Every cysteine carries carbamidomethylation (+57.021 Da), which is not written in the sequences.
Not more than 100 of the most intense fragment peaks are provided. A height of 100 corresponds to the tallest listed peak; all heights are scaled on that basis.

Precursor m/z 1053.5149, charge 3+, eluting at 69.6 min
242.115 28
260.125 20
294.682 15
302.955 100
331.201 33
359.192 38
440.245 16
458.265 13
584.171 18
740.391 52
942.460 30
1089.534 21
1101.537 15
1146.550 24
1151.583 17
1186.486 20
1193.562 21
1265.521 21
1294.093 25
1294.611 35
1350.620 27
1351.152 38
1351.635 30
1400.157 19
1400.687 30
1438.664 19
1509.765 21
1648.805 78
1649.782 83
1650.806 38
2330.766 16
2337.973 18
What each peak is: no assignments
Possible sequences: no confident match

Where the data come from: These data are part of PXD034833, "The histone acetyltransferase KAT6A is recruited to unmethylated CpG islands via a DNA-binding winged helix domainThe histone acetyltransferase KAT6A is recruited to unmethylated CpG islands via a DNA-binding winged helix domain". Derived from Homo sapiens. Sample conditions: strain: HEK293; material: cells; extract: FLAG immunoprecipitation. The enzyme used for digestion was trypsin. How were the spectra acquired? On Q Exactive HF, using HCD.